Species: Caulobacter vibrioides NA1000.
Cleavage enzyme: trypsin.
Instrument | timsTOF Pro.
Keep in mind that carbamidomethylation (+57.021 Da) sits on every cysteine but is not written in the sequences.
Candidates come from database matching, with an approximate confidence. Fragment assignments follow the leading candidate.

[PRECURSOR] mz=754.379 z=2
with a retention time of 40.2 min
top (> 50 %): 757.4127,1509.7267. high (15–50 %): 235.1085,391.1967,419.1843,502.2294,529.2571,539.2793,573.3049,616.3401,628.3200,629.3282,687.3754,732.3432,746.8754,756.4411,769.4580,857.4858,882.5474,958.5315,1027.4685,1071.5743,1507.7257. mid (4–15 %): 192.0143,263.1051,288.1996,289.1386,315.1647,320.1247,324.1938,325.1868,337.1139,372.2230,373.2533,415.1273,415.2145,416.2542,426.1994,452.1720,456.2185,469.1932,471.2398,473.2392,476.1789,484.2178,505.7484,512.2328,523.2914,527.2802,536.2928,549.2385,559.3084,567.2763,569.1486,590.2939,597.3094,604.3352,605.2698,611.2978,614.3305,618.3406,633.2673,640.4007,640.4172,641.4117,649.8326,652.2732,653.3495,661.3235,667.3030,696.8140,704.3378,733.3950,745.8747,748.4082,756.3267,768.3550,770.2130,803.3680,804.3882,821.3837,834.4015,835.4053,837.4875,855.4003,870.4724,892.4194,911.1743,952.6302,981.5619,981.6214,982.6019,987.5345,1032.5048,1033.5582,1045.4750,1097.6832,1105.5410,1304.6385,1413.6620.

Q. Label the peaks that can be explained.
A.
235.1085  a2
263.1051  b2
320.1247  b3
373.2533  y3
391.1967  a4
419.1843  b4
536.2928  y11-H2O++
614.3305  y13-H2O++
616.3401  y6
633.2673  b6-H2O
687.3754  y7
732.3432  b7-H2O
745.8747  precursor-NH3++
803.3680  b8-H2O
821.3837  b8
857.4858  y9
892.4194  b9
958.5315  y10
1071.5743  y11-H2O

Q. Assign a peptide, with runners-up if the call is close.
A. DFGVMTVAAGADVVR
How sure: 0.99
Lower-ranked matches: none
Probable co-eluting peptide: NPIQMATMASIAAQNDAGSTLR, charge 3, m/z 754.37; its peaks: y2 288.1996, b3 325.1868, y6 604.3352, y10 1032.5048, b10 1045.4750